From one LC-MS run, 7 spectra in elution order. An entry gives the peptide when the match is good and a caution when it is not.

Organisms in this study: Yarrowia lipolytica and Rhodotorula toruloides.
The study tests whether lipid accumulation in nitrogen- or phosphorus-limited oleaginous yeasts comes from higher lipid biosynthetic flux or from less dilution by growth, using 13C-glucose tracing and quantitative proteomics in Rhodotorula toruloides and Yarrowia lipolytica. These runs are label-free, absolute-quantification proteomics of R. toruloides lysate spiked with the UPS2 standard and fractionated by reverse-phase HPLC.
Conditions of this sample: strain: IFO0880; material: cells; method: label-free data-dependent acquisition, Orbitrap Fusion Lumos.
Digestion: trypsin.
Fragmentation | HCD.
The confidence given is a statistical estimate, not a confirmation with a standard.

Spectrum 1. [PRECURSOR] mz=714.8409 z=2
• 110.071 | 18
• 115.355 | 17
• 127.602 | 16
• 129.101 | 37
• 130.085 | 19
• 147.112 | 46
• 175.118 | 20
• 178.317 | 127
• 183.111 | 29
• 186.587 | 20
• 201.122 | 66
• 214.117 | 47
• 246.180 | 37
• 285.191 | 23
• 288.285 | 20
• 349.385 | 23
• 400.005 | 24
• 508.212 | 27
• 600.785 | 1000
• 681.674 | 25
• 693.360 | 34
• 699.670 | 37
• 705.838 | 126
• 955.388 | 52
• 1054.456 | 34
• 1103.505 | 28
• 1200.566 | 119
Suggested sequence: EVPGSEHNDAFVK
ID confidence: 90%
Elemental formula: C62H93N17O22
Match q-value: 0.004
Residues whose order the peaks leave open: E1-V2, G4-H7, N8-F11
Assigned peaks:
| m/z | ion |
|---|---|
| 147.112 | y1 +K |
| 246.180 | y2 +V |
| 693.360 | y6 |
| 1103.505 | y10 |
| 1200.566 | y11 +P |
| 600.785 | y11(2+) |
| 129.101 | y1-H2O |
| 130.085 | y1-NH3 |
| 201.122 | a2 |
| 705.838 | parent-H2O(2+) |
| 508.212 | PGSEH internal |
| 110.071 | imm. H |

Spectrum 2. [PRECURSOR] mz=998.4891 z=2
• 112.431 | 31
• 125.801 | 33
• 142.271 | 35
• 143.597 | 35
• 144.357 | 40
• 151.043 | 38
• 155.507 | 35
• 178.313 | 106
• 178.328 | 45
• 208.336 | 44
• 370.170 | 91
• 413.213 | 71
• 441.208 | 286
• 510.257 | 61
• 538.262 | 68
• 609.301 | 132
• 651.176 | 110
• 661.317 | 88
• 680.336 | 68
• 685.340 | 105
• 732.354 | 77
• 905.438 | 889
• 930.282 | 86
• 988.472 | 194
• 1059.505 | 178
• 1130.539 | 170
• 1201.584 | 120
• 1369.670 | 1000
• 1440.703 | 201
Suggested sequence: SVPSGGAAPAAAAGGAAAGGAAEEK
ID confidence: 90%
Elemental formula: C82H134N26O32
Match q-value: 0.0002
Residues whose order the peaks leave open: S1-V2, P3-A7, P9-A10, G14-A17, G19-K25
Assigned peaks:
| m/z | ion |
|---|---|
| 661.317 | y7 |
| 732.354 | y8 +A |
| 988.472 | y12 |
| 1059.505 | y13 +A |
| 1130.539 | y14 +A |
| 1201.584 | y15 +A |
| 1369.670 | y17 +PA |
| 685.340 | y17(2+) |
| 1440.703 | y18 +A |
| 905.438 | y23(2+) |
| 538.262 | b7-H2O |
| 609.301 | b8-H2O |
| 370.170 | PSGGA internal |
| 441.208 | PSGGAA internal |

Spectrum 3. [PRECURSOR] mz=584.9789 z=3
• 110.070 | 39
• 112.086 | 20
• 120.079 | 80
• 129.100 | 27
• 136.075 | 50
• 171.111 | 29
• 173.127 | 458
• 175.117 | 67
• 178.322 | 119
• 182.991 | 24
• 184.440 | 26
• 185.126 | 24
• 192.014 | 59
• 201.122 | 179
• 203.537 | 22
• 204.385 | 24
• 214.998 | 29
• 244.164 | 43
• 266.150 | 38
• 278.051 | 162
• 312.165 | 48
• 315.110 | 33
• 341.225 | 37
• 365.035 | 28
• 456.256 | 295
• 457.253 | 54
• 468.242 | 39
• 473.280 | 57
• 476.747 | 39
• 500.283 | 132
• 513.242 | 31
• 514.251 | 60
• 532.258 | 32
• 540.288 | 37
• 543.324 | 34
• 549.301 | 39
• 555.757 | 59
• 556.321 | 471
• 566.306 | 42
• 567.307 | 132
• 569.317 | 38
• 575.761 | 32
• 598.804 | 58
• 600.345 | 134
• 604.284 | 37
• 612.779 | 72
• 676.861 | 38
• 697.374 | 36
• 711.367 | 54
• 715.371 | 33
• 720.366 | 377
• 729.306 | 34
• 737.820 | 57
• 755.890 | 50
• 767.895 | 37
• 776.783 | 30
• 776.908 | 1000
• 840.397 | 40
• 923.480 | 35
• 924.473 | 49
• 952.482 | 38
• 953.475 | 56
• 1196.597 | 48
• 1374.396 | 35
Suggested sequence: SLLSRPPSAEDGPSALR
ID confidence: 99%
Elemental formula: C74H125N23O26
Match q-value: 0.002
Taxon: Rhodotorula toruloides
Residues whose order the peaks leave open: S1-L2, P6-E10, P13-L16
Assigned peaks:
| m/z | ion |
|---|---|
| 175.117 | y1 +R |
| 543.324 | y5 |
| 600.345 | y6 +G |
| 715.371 | y7 +D |
| 1196.597 | y12 |
| 598.804 | y12(2+) |
| 676.861 | y13(2+) +R |
| 720.366 | y14(2+) +S |
| 776.908 | y15(2+) +L |
| 201.122 | b2 +SL |
| 697.374 | y7-H2O |
| 711.367 | y14-H2O(2+) |
| 767.895 | y15-H2O(2+) |
| 173.127 | a2 |
| 112.086 | imm. R-NH3 |

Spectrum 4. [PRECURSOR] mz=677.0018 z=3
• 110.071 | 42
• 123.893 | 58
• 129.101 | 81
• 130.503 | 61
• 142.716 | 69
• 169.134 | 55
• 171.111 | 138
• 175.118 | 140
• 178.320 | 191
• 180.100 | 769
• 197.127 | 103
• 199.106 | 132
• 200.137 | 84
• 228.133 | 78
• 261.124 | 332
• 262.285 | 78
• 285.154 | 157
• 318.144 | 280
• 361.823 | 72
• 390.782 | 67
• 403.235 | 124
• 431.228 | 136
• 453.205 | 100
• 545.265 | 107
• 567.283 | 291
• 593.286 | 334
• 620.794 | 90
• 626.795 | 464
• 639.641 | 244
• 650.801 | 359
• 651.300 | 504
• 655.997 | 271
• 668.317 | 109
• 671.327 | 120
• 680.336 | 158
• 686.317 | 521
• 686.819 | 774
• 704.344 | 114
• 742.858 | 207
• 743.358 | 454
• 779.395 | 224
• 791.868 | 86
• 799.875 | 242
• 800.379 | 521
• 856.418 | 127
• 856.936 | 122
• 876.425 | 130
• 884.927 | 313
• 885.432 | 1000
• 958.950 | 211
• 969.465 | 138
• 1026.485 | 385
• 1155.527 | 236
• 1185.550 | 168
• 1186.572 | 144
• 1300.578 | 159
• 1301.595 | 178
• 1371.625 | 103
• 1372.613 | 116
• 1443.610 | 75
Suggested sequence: IM(ox)GLNLADGGH(ox)LTHGAYTR
ID confidence: 65%
Assigned peaks:
| m/z | ion |
|---|---|
| 175.118 | y1 +R |
| 567.283 | y5 |
| 704.344 | y6 +H |
| 1185.550 | y11 |
| 593.286 | y11(2+) |
| 1300.578 | y12 +D |
| 650.801 | y12(2+) |
| 1371.625 | y13 +A |
| 686.317 | y13(2+) |
| 742.858 | y14(2+) +L |
| 799.875 | y15(2+) +N |
| 856.418 | y16(2+) +L |
| 884.927 | y17(2+) +G |
| 261.124 | b2 +IM(ox) |
| 318.144 | b3 +G |
| 431.228 | b4 +L |
| 545.265 | b5 +N |
| 876.425 | y17-NH3(2+) |
| 197.127 | b2-CH4SO |
| 403.235 | a4 |
| 671.327 | parent-NH3(3+) |
| 285.154 | GLN internal |
| 110.071 | imm. H |
| 651.300 | y12(2+) isotope |
| 686.819 | y13(2+) isotope |

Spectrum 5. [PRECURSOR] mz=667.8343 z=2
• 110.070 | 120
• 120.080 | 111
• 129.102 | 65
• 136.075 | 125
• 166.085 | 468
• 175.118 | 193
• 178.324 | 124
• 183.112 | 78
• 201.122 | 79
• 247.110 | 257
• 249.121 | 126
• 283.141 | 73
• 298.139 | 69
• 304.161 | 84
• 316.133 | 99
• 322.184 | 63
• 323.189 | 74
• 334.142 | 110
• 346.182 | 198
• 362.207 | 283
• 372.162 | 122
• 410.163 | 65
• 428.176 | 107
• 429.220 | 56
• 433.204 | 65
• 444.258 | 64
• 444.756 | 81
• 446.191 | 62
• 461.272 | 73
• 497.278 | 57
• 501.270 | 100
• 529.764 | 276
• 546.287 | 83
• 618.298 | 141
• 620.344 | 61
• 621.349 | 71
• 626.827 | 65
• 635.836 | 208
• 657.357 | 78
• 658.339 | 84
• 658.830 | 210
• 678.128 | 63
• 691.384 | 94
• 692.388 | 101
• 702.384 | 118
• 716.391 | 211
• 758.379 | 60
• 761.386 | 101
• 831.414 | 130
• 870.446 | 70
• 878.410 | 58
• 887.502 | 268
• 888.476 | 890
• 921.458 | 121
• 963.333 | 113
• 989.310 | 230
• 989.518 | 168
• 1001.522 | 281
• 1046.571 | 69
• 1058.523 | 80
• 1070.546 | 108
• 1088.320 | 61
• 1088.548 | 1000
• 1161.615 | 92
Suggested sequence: VM(ox)SLGDGLLEER
ID confidence: 99%
Elemental formula: C55H95N15O21S
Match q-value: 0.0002
Residues whose order the peaks leave open: L4-G5, G7-L8
Assigned peaks:
| m/z | ion |
|---|---|
| 175.118 | y1 +R |
| 304.161 | y2 +E |
| 433.204 | y3 +E |
| 546.287 | y4 +L |
| 716.391 | y6 +GL |
| 831.414 | y7 +D |
| 1001.522 | y9 +LG |
| 501.270 | y9(2+) |
| 1088.548 | y10 +S |
| 618.298 | y11(2+) +M(ox) |
| 247.110 | b2 +VM(ox) |
| 334.142 | b3 +S |
| 1070.546 | y10-H2O |
| 183.112 | b2-CH4SO |
| 316.133 | b3-H2O |
| 429.220 | b4-H2O |
| 635.836 | parent-CH4SO(2+) |
| 658.830 | parent-H2O(2+) |

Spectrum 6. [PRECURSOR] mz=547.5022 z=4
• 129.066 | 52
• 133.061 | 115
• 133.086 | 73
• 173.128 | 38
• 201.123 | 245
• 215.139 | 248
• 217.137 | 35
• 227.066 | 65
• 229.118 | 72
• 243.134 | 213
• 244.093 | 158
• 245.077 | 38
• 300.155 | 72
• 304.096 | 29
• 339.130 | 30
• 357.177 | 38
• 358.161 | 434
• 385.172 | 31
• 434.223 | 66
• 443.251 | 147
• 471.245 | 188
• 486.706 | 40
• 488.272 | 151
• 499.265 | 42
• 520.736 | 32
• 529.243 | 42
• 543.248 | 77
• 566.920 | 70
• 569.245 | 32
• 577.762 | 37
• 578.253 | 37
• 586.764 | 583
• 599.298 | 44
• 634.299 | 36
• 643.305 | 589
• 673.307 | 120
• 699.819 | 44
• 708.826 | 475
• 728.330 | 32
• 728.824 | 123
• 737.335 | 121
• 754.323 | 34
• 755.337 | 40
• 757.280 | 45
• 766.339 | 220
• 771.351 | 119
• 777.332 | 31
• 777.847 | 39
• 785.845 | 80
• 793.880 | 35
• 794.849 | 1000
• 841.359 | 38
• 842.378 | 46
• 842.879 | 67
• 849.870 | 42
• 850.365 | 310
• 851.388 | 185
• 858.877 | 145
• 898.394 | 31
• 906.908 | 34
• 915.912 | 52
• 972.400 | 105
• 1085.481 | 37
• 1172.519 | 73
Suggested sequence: LEDLQGDM(ox)LSLCKDQFGCR
ID confidence: 90%
Elemental formula: C90H147N25O32S3
Residues whose order the peaks leave open: L1-E2, M8-R19
Assigned peaks:
| m/z | ion |
|---|---|
| 708.826 | y12(2+) |
| 766.339 | y13(2+) +D |
| 794.849 | y14(2+) +G |
| 858.877 | y15(2+) +Q |
| 243.134 | b2 +LE |
| 358.161 | b3 +D |
| 471.245 | b4 +L |
| 599.298 | b5 +Q |
| 771.351 | b7 +GD |
| 699.819 | y12-H2O(2+) |
| 785.845 | y14-H2O(2+) |
| 849.870 | y15-H2O(2+) |
| 850.365 | y15-NH3(2+) |
| 906.908 | y16-NH3(2+) |
| 754.323 | b7-NH3 |
| 215.139 | a2 |
| 443.251 | a4 |
| 543.248 | parent-NH3(4+) |
| 173.128 | LS-CO internal |
| 201.123 | LS internal |
| 227.066 | ED-H2O internal |
| 229.118 | DL internal |
| 244.093 | DQ internal |
| 245.077 | ED internal |
| 357.177 | DLQ internal |

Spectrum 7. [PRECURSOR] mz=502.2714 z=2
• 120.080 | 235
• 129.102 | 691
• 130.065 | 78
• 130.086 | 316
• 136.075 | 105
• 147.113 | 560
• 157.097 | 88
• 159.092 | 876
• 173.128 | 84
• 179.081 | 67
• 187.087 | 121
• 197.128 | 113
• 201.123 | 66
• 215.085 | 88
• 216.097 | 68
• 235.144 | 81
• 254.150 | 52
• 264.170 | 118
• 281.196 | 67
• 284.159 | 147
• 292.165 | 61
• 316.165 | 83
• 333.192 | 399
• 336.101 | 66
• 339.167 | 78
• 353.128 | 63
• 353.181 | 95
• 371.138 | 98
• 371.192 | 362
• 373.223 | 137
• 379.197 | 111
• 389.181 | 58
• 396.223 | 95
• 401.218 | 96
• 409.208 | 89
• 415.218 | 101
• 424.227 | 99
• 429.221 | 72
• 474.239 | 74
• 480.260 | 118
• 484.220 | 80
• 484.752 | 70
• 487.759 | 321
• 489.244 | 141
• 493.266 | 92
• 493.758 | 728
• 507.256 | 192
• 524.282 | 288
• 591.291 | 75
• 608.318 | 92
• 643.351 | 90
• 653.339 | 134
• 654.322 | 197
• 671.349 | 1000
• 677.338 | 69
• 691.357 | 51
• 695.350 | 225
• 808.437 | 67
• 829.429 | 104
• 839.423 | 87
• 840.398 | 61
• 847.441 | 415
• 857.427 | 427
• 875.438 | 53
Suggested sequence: no reliable match